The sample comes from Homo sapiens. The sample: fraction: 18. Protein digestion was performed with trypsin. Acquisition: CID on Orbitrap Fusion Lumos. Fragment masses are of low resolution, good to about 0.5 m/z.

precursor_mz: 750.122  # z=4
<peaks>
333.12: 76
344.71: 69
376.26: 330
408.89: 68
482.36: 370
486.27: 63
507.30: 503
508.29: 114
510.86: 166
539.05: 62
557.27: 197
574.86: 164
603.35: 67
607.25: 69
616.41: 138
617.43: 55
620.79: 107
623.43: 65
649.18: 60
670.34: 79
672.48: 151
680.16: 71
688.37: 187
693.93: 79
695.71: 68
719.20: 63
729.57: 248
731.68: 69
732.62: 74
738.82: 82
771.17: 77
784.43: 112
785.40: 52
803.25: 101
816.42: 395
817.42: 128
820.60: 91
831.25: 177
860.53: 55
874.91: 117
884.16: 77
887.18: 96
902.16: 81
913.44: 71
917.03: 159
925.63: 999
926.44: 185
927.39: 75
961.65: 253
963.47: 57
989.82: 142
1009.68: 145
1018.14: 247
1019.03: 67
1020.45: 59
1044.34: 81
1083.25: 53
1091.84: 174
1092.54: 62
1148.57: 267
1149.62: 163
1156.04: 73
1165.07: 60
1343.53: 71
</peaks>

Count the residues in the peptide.
Its length is 22 residues.

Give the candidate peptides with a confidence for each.
(tmt)-GAQAMQFGQPLVFDMAYENYMK(tmt) (99%)

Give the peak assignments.
mz,ion
376.26,y1
507.30,y2
784.43,y4
913.44,y5
820.60,y11^2+
925.63,y13^2+
989.82,y14^2+
1018.14,y15^2+
1091.84,y16^2+
486.27,b3
557.27,b4
688.37,b5
816.42,b6
963.47,b7
482.36,b7^2+
1020.45,b8
510.86,b8^2+
1148.57,b9
729.57,b12^2+
803.25,b13^2+
860.53,b14^2+
961.65,b16^2+
508.29,y2 iso1
785.40,y4 iso1
817.42,b6 iso1
1149.62,b9 iso1

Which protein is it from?
tRNA methyltransferase 10 homolog C (TRMT10C, Q7L0Y3), residues 195 to 216.